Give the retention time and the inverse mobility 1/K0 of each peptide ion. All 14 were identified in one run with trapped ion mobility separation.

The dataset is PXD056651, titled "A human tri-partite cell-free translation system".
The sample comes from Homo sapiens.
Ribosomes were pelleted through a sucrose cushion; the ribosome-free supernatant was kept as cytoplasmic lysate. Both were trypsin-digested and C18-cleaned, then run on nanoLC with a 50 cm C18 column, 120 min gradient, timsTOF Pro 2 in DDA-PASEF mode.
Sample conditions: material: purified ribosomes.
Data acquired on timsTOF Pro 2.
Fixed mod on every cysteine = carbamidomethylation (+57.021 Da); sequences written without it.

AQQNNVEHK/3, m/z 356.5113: 2.5 min, 1/K0 0.641
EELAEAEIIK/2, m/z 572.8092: 55.3 min, 1/K0 0.914
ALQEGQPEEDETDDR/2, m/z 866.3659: 21.6 min, 1/K0 1.051
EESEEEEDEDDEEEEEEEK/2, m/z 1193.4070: 18.3 min, 1/K0 1.173
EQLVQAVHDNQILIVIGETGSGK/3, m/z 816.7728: 88.4 min, 1/K0 1.066
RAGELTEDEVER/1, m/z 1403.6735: 21.2 min, 1/K0 1.548
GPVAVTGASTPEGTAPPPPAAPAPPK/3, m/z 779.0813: 59.8 min, 1/K0 1.102
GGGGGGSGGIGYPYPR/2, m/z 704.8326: 42.5 min, 1/K0 0.966
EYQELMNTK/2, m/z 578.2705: 34.5 min, 1/K0 0.905
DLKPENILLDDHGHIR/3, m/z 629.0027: 59.0 min, 1/K0 0.909
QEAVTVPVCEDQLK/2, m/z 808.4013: 57.9 min, 1/K0 1.039
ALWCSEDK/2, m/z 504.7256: 33.7 min, 1/K0 0.808
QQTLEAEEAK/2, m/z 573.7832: 17.1 min, 1/K0 0.887
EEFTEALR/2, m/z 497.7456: 44.1 min, 1/K0 0.841